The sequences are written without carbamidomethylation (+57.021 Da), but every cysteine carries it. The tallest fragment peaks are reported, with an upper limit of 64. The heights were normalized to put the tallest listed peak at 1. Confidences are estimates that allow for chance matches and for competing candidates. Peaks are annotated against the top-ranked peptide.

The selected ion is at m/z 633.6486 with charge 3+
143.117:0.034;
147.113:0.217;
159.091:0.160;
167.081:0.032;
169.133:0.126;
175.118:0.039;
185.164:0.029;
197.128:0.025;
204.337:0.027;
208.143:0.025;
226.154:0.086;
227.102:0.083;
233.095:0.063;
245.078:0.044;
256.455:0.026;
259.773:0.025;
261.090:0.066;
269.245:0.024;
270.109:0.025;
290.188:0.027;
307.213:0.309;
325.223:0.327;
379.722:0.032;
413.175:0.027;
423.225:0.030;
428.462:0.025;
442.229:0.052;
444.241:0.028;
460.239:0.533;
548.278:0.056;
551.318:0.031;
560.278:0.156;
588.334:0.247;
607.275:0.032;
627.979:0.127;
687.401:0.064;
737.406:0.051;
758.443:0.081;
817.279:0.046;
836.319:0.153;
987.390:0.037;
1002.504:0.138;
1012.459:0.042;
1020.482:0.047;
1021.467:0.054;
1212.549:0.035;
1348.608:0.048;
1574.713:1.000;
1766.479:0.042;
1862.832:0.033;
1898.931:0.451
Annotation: 147.113 [y1 +K]; 460.239 [y4 +PSE]; 588.334 [y5 +K]; 687.401 [y6 +V]; 758.443 [y7 +A]; 379.722 [y7++]; 444.241 [y8++ +E]; 1002.504 [y9 +D]; 1348.608 [y11 +WC]; 1574.713 [y13 +PE]; 226.154 [b2 +KP]; 325.223 [b3 +V]; 551.318 [b5 +PE]; 737.406 [b6 +W]; 1012.459 [b8 +CD]; 1212.549 [b10 +EA]; 442.229 [y4-H2O]; 208.143 [b2-H2O]; 307.213 [b3-H2O]; 627.979 [precursor-NH3+++]; 1898.931 [precursor]; 169.133 [int(PV-CO)]; 197.128 [int(PV)]; 227.102 [int(PE)]; 245.078 [int(DE)]; 423.225 [int(PVPE)]; 817.279 [int(PEWCDE)]; 159.091 [Imm-W]
Peptide call: KPVPEWCDEAVKPSEK
Confidence: high, 99%
Molecular formula: C84H131N21O27S | Mass error: -0.2 ppm | Matched intensity: 80% | Backbone bonds with an ion: 11 of 15 | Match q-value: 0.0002 | Source protein: Papilin (mig-6, O76840) | Protein positions: 678-693

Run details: Species of origin: Caenorhabditis elegans. Recorded for this sample: material: whole worm lysate, RNA bait pulldown; time: gravid adult; medium: NGM plates with E. coli HB101. Protein digestion was performed with trypsin. Spectra from Q Exactive. Multiply charged fragments may be listed at their singly charged m/z, since the data were charge-deconvoluted.